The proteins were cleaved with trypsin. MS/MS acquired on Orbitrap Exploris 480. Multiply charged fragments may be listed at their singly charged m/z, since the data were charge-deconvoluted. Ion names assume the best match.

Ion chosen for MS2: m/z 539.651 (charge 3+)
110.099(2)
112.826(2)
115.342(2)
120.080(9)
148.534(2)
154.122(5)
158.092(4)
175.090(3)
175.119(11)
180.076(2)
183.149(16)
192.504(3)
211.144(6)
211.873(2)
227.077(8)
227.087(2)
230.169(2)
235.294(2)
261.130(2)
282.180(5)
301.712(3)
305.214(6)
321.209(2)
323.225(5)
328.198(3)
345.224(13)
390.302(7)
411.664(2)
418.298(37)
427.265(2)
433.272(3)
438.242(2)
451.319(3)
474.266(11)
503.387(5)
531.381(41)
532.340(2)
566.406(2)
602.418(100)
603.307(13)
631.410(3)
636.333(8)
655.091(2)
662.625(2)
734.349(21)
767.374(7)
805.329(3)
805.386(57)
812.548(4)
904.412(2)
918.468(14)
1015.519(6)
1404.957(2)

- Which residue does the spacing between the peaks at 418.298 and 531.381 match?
  Taking the difference yields 113.083, in agreement with leucine or isoleucine (L/I), residue mass 113.084.

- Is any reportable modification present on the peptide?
  Yes, it bears a TMTpro tag on the N-terminus.

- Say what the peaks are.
  175.119 = y1; 345.224 = y3; 474.266 = y4; 603.307 = y5; 734.349 = y6; 805.386 = y7; 918.468 = y8; 1015.519 = y9; 418.298 = b1; 531.381 = b2; 602.418 = b3; 812.548 = b5; 158.092 = y1-NH3; 328.198 = y3-NH3; 390.302 = a1; 503.387 = a2; 183.149 = int(PI-CO); 211.144 = int(PI); 282.180 = int(IAP); 305.214 = tag ion

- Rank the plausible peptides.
  [+304.2071]-LIAPIAMEEGLR 99%

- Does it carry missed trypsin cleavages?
  It has none.

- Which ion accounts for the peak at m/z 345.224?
  The ion y3 gives the peak at m/z 345.224; it corresponds to the last 3 residues (GLR), charge 1+.

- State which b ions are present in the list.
  b1, b2, b3 and b5.